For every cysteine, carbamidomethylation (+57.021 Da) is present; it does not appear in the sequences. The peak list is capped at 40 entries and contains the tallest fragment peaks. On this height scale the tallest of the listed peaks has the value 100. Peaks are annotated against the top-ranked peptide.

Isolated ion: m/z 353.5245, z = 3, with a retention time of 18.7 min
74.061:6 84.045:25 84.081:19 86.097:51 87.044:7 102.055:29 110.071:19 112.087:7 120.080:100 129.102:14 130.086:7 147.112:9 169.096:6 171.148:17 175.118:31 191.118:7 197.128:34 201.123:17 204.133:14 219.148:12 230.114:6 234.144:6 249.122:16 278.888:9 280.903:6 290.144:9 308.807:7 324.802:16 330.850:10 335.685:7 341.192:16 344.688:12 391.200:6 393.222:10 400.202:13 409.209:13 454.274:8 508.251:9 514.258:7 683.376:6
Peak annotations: y1 +K at 147.112 | y1++ at 74.061 | y2 +G at 204.133 | y3 +H at 341.192 | y4 +I at 454.274 | y6 +TQ at 683.376 | y1-H2O at 129.102 | y1-NH3 at 130.086 | a2 at 219.148 | imm E-H2O at 84.045 | imm K-NH3 at 84.081 | imm L/I at 86.097 | imm E at 102.055 | imm H at 110.071 | imm F at 120.080
First choice: VFETQIHGK
Estimated probability: 99%
PTMs: none
Molecular formula: C48H75N13O14
Theoretical neutral mass: 1057.5556 Da
Error: -3.7 ppm
Explained intensity: 54%
Precursor neutral mass: 1057.552 Da
Order not shown by the fragments: V1-E3, T4-Q5

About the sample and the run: The sample was sourced from Nitrospira moscoviensis. Experimental condition: run type: fraction series; strain: M-1; genome: NZ_CP011801.1; material: cells; medium: NOB mineral salts medium with nitrite; setting: membrane bioreactor, steady state; extract: soluble protein fraction, high pH reversed-phase fractionated; fraction: high pH fraction 8. The protease here was trypsin. MS used: Q Exactive.